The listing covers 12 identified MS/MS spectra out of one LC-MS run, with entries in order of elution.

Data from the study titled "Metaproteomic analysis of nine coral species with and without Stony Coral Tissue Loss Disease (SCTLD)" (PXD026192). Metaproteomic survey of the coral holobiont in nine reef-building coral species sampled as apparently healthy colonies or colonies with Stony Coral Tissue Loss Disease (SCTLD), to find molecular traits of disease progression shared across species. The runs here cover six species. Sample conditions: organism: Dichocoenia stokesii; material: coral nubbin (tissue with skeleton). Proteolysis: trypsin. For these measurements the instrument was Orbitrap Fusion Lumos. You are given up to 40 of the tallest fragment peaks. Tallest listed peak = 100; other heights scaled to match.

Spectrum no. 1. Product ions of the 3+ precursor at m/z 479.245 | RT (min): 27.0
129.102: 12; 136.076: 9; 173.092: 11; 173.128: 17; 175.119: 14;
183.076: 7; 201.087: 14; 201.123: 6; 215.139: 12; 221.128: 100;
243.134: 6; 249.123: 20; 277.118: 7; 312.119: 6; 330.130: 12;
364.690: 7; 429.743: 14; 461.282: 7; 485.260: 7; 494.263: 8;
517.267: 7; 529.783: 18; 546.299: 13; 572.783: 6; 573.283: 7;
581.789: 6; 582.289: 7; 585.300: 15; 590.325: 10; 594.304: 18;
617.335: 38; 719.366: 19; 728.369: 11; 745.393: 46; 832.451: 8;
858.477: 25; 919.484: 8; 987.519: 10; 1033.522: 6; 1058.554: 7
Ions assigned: a2 = 221.128, y6 = 745.393, y5 = 617.335, y7 = 858.477, b2 = 249.123, y10(2+) = 594.304, y9(2+) = 529.783, y10-18(2+) = 585.300, y1 = 175.119, y7(2+) = 429.743, int(EA) = 201.087, y4 = 546.299, int(EAE) = 330.130, int(EI-28) = 215.139, int(EA-28) = 173.092, y6-17 = 728.369, y8 = 987.519, y8(2+) = 494.263, int(FE) = 277.118, int(EA-18) = 183.076, y6-17(2+) = 364.690, y9 = 1058.554, y8-18(2+) = 485.260, int(EI) = 243.134, int(EAE-18) = 312.119
Peptide matches:
1. TFEAEIQANKER 99%
Likely also present: ASLENSLEETKGR [z=3] - y4 = 461.282, y5 = 590.325, y6 = 719.366, y7 = 832.451, y8 = 919.484, y9 = 1033.522

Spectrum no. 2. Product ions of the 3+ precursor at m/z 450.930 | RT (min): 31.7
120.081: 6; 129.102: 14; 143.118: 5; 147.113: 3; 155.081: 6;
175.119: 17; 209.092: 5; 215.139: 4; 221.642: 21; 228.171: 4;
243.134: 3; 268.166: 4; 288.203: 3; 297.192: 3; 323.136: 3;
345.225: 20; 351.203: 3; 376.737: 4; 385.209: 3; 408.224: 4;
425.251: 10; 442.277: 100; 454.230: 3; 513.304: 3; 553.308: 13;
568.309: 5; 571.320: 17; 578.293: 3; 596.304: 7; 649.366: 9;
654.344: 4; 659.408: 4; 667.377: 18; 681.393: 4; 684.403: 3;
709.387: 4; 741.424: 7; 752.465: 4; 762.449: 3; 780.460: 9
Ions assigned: y4 = 442.277, y4(2+) = 221.642, y3 = 345.225, b7 = 667.377, y5 = 571.320, y1 = 175.119, y5-18 = 553.308, y4-17 = 425.251, b8 = 780.460, b7-18 = 649.366, y7 = 741.424, int(GP) = 155.081, b2 = 228.171, int(IE-28) = 215.139, int(PGI) = 268.166, a8 = 752.465, b8-18 = 762.449, b5 = 513.304, int(IE) = 243.134, y6 = 684.403, y2 = 288.203
Peptide matches:
1. VKVEGPGIEPGIR 98%

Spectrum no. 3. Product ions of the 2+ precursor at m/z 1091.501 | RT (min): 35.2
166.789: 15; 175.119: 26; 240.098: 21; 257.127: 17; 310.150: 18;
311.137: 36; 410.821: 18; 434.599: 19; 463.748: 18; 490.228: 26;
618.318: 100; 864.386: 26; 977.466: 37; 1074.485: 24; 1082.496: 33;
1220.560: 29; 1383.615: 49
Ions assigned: y5 = 618.318, y11 = 1383.615, y8 = 977.466, b3-17 = 311.137, parent-18(2+) = 1082.496, y10 = 1220.560, y1 = 175.119, y7 = 864.386, y4 = 490.228, y9-18 = 1074.485, b2-17 = 240.098, b3-18 = 310.150, b2 = 257.127
Peptide matches:
1. QQALDDKYQDLMDKGEER 90%

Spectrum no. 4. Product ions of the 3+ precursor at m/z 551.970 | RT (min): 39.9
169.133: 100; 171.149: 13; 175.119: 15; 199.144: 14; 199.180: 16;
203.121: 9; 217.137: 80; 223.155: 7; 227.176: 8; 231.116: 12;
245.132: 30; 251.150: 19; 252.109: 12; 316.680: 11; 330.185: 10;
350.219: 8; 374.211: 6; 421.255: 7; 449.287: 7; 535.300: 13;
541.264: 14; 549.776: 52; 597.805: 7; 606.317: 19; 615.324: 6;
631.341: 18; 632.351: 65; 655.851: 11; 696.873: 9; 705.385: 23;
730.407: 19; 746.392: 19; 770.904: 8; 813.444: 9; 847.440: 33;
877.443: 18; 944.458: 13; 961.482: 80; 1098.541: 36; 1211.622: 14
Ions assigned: a2 = 217.137, y8 = 961.482, y5 = 632.351, y9(2+) = 549.776, y9 = 1098.541, y7 = 847.440, b2 = 245.132, y12(2+) = 705.385, y6 = 746.392, int(LH) = 251.150, y10(2+) = 606.317, y1 = 175.119, y9-17(2+) = 541.264, int(VV) = 199.144, y10 = 1211.622, y4 = 535.300, y8-17 = 944.458, int(VV-28) = 171.149, int(MV) = 231.116, int(HN) = 252.109, y5(2+) = 316.680, y11(2+) = 655.851, int(MVV) = 330.185, int(MV-28) = 203.121, y12-17(2+) = 696.873, y13(2+) = 770.904, int(VLH) = 350.219, y10-17(2+) = 597.805, y3 = 421.255, int(VVLH) = 449.287, int(LH-28) = 223.155, y5-17 = 615.324
Peptide matches:
1. LMVVLHNTNPNFVR 99%

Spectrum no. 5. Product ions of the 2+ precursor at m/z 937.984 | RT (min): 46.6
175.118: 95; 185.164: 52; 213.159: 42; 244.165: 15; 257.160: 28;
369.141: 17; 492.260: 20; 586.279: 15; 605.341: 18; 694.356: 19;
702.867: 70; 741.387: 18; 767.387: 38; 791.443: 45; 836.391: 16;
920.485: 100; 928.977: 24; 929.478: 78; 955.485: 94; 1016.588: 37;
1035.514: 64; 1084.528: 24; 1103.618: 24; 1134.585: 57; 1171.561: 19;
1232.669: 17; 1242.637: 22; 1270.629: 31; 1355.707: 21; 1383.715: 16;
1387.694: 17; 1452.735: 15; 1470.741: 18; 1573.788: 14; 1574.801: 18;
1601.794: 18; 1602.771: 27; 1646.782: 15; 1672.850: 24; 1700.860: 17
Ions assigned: y8 = 920.485, y1 = 175.118, b8 = 955.485, parent-17(2+) = 929.478, y12(2+) = 702.867, y9 = 1035.514, y10 = 1134.585, a2 = 185.164, y7 = 791.443, b2 = 213.159, y13(2+) = 767.387, b11 = 1270.629, y2-17 = 257.160, parent-18(2+) = 928.977, b9 = 1084.528, a15 = 1672.850, a11 = 1242.637, y4 = 492.260, b10 = 1171.561, y12-17(2+) = 694.356, a14+i = 1574.801, b14 = 1601.794, y5 = 605.341, b6 = 741.387, b13 = 1470.741, b15 = 1700.860, y12-17 = 1387.694, b12 = 1383.715, b10(2+) = 586.279, b13-18 = 1452.735, a14 = 1573.788
Peptide matches:
1. LVEENRVDESVLSMVR 99%

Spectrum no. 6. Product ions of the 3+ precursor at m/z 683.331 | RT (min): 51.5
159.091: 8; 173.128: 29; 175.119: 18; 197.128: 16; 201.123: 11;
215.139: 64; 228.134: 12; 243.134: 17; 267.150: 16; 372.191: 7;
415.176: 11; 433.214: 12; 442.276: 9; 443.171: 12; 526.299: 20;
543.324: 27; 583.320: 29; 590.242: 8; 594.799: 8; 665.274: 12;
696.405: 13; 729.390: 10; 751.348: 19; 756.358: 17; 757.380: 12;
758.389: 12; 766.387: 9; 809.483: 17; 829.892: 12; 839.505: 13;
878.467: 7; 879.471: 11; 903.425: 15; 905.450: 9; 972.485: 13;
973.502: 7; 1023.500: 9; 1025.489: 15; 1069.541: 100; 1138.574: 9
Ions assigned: y10 = 1069.541, a2 = 215.139, y5 = 543.324, y5-17 = 526.299, y1 = 175.119, y14(2+) = 756.358, b2 = 243.134, y16(2+) = 903.425, y9 = 972.485, y15(2+) = 829.892, int(SSMH) = 443.171, y7 = 729.390, y4 = 442.276, y11-18(2+) = 594.799, immonium W = 159.091, b3-18 = 372.191
Peptide matches:
1. EIFFSSMHPGWADTPAVR 99%

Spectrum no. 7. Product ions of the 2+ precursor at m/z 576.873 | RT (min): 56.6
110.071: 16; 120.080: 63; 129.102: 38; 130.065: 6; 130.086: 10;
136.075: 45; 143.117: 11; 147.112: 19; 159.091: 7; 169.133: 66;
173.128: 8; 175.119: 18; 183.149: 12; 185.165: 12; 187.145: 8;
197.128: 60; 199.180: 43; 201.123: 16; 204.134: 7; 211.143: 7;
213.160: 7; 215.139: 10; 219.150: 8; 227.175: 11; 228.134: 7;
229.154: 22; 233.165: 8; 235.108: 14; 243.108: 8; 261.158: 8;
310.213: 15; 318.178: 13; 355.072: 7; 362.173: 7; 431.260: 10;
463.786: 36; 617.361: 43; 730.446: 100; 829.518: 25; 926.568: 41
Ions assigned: y7 = 730.446, int(PV-28) = 169.133, int(PV) = 197.128, y6 = 617.361, a2 = 199.180, y9 = 926.568, y1-18 = 129.102, y9(2+) = 463.786, y8 = 829.518, y1 = 147.112, int(LS) = 201.123, int(LPV) = 310.213, y3 = 318.178, int(VL-28) = 185.165, int(LP-28) = 183.149, b2 = 227.175, y4 = 431.260, y1-17 = 130.086, int(LS-28) = 173.128, y2 = 204.134, int(LN) = 228.134, int(LP) = 211.143, int(VL) = 213.160
Peptide matches:
1. LLPVLSVLNGK 99%

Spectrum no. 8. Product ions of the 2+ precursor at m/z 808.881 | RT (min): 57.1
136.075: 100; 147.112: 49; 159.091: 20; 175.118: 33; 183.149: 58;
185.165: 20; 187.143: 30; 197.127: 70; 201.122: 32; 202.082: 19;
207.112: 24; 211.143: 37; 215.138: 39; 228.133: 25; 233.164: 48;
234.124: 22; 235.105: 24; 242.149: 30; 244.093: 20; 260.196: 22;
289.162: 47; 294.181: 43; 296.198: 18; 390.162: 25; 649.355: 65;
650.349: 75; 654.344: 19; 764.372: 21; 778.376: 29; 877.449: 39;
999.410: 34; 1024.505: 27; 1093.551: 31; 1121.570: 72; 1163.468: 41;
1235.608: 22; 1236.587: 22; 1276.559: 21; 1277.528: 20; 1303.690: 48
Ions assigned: immonium Y = 136.075, y10 = 1121.570, y3 = 289.162, y8 = 877.449, y1 = 175.118, y7 = 778.376, y9 = 1024.505, b2 = 235.105, a2 = 207.112, y11 = 1235.608
Peptide matches:
1. AYM(+15.99)NPFVQFVDGGR 99%

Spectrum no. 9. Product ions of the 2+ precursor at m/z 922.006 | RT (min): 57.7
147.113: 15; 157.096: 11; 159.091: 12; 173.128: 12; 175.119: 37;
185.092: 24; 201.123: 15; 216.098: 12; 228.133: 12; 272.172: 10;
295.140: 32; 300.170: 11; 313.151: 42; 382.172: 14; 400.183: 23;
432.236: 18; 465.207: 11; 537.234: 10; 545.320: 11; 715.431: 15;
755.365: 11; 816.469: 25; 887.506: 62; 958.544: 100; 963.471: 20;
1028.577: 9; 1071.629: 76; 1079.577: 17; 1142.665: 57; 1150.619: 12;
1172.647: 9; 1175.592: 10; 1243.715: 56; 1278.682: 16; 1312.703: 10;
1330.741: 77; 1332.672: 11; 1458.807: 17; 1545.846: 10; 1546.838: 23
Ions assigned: y9 = 958.544, y13 = 1330.741, y10 = 1071.629, y8 = 887.506, y11 = 1142.665, y12 = 1243.715, int(PSQ) = 313.151, y1 = 175.119, int(PSQ-18) = 295.140, y7 = 816.469, int(SP) = 185.092, int(SPSQ) = 400.183, y3 = 432.236, y14 = 1458.807, b2 = 201.123, y6 = 715.431, a2 = 173.128, immonium W = 159.091, int(SQ) = 216.098, y4 = 545.320, int(IW) = 300.170, b8-17 = 755.365, int(SP-28) = 157.096, y15 = 1545.846
Peptide matches:
1. LSPSQSTALAATGLIWAR 99%

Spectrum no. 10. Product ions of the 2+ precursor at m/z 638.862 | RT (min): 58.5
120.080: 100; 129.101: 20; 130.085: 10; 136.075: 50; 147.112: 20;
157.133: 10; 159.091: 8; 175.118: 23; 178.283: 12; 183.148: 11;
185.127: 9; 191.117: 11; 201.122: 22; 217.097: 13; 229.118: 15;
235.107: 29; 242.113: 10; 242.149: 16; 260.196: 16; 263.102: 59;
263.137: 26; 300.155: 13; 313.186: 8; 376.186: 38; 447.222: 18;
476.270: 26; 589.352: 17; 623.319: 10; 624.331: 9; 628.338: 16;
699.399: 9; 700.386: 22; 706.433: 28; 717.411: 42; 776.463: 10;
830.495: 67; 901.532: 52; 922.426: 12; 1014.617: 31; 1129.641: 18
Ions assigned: immonium F = 120.080, y7 = 830.495, b2 = 263.102, y8 = 901.532, y6 = 717.411, b3 = 376.186, y9 = 1014.617, a2 = 235.107, y4 = 476.270, y6-17 = 700.386, int(LS) = 201.122, y1-18 = 129.101, y1 = 147.112, b4 = 447.222, y10 = 1129.641, y5 = 589.352, y2 = 260.196, int(IQ) = 242.149, int(DL) = 229.118, int(DLA) = 300.155, y1-17 = 130.085, int(LA-28) = 157.133, int(LA) = 185.127, y6-18 = 699.399, int(AIQ) = 313.186
Peptide matches:
1. FDLAIQLSELK 99%

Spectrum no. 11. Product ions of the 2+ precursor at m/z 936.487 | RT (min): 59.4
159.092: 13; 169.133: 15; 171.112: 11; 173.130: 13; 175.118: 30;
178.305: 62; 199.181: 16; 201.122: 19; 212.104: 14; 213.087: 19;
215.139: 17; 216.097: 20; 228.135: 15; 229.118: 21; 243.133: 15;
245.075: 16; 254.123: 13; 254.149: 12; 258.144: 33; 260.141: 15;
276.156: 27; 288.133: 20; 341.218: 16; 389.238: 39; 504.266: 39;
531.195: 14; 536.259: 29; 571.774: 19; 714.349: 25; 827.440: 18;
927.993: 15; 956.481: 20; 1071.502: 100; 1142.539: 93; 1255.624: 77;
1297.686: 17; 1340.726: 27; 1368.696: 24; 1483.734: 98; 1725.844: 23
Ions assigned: b9 = 1071.502, b13 = 1483.734, b10 = 1142.539, b11 = 1255.624, y4 = 504.266, y3 = 389.238, y2-18 = 258.144, b9(2+) = 536.259, y2 = 276.156, b6 = 714.349, b12 = 1368.696, b15 = 1725.844, int(ID) = 229.118, b8 = 956.481, b10(2+) = 571.774, int(ID-28) = 201.122, b7 = 827.440, int(EL-28) = 215.139, int(ED) = 245.075, int(EL) = 243.133, int(LN) = 228.135, b2-17 = 254.123
Peptide matches:
1. NRLNSELEDALIDLEK 99%

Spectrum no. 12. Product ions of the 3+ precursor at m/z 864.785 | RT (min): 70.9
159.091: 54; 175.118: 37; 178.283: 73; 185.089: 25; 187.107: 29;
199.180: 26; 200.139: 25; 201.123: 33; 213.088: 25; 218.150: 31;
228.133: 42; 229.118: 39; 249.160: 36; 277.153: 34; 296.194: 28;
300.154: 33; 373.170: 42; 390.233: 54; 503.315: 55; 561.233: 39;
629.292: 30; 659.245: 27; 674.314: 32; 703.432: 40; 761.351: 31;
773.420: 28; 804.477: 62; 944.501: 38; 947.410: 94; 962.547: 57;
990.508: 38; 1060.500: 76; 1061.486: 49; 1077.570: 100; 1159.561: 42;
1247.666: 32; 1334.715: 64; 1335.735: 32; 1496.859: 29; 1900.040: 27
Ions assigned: y11 = 1077.570, b9 = 947.410, b10 = 1060.500, y14 = 1334.715, y8 = 804.477, y10 = 962.547, y5 = 503.315, y4 = 390.233, int(SGLD) = 373.170, b11 = 1159.561, int(VQ) = 228.133, y7 = 703.432, b5 = 561.233, int(LD) = 229.118, y2-17 = 201.123, int(GEL) = 300.154, b6 = 674.314, y13 = 1247.666, b7 = 761.351, y2 = 218.150, y4-17(2+) = 187.107, y2-18 = 200.139
Peptide matches:
1. ADVQM(+15.99)ISGELVVSGLDSATSLITAAK 99%